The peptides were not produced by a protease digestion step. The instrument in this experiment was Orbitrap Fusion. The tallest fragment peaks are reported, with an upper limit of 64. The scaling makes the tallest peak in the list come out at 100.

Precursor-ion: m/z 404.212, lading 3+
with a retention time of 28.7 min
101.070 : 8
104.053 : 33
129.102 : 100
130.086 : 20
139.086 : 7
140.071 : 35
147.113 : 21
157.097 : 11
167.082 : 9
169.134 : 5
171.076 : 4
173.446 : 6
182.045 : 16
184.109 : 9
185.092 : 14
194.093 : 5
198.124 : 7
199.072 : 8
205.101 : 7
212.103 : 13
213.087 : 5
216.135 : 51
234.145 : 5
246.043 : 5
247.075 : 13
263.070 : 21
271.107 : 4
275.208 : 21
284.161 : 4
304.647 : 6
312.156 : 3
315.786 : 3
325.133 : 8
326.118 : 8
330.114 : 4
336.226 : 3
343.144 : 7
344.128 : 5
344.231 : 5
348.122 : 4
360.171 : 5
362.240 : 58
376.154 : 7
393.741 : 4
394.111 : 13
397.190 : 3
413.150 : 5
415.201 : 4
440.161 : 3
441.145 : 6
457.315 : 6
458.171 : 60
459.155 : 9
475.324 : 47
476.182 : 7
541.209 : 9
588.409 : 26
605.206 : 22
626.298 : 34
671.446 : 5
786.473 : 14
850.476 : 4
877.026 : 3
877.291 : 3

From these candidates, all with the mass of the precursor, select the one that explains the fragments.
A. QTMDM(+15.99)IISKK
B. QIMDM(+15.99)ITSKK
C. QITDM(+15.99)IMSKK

A fits best. Count the b and y ions that match: 7 for A, 3 for B and 3 for C.

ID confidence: confident, 99%
Matched peaks:
147.113	y1
275.208	y2
362.240	y3
475.324	y4
588.409	y5
850.476	y7
284.161	y7³⁺
476.182	b4
129.102	y1-H2O
130.086	y1-NH3
344.231	y3-H2O
457.315	y4-H2O
671.446	y6-CH4SO
786.473	y7-CH4SO
212.103	b2-H2O
213.087	b2-NH3
343.144	b3-H2O
344.128	b3-NH3
458.171	b4-H2O
459.155	b4-NH3
605.206	b5-H2O
101.070	a1
198.124	int(SK-H2O)
216.135	int(SK)
247.075	int(MD)
263.070	int(DM(+15.99))
330.114	int(TMD-H2O)
348.122	int(TMD)
376.154	int(DM(+15.99)I)
394.111	int(MDM(+15.99))
104.053	imm. M